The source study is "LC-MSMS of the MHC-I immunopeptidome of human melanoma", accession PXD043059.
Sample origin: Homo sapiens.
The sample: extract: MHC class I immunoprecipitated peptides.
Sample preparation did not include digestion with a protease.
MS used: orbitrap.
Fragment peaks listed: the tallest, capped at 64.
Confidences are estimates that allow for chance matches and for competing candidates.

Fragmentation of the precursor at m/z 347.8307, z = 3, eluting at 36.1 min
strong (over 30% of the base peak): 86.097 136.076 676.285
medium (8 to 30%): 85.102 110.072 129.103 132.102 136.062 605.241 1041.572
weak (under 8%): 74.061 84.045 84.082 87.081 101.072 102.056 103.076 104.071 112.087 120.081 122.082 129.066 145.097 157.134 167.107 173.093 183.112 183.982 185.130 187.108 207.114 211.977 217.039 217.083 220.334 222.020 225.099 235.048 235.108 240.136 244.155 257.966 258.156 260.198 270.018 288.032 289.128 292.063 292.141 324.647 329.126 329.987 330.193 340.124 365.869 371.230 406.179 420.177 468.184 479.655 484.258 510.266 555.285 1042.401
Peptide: SHDQHAYAL
Assignment confidence: confident, 99%
Alternative assignments: -
Formula: C45H64N14O15; Precursor error: +2.6 ppm; Explained intensity: 61%; Backbone bonds with an ion: 7 of 8; Protein match: Beta-alanine-activating enzyme (AASDH, Q4L235); Organism: Homo sapiens
Peak annotations:
84.045: imm(Q-NH3)
86.097: imm(L/I)
101.072: imm(Q)
110.072: imm(H)
132.102: y1
136.076: imm(Y)
185.130: y2-H2O
207.114: internal AY-CO
225.099: b2
235.108: internal AY
340.124: b3
420.177: b7++
468.184: b4
605.241: b5
676.285: b6